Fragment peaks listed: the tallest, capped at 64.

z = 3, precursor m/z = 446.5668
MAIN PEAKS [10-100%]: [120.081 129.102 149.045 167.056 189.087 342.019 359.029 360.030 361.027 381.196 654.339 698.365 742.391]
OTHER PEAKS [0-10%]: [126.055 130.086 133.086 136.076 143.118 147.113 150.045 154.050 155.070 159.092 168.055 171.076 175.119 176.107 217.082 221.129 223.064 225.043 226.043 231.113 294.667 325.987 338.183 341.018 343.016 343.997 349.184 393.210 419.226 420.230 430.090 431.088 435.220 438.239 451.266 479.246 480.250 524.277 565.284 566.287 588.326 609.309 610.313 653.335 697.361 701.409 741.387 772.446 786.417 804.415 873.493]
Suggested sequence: SEFTTAIHLYR (prob. 99%)
Modifications: none
Chemical formula: C61H92N16O18
Bonds covered: 8 of 10
Neutral mass: 1336.679 Da
Order not fixed by the main ion series: S1-E2, F3-T4
Peak annotations: y1 (175.119), y2 (338.183), y3 (451.266), y4 (588.326), y4++ (294.667), y5 (701.409), y6 (772.446), y7 (873.493), b2 (217.082), a2 (189.087), immonium F (120.081), immonium Y (136.076)

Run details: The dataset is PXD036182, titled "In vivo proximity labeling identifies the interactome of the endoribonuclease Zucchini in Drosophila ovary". This one is from Drosophila melanogaster. The peptides result from digestion with trypsin. MS instrument: Orbitrap Eclipse | fragmentation: HCD.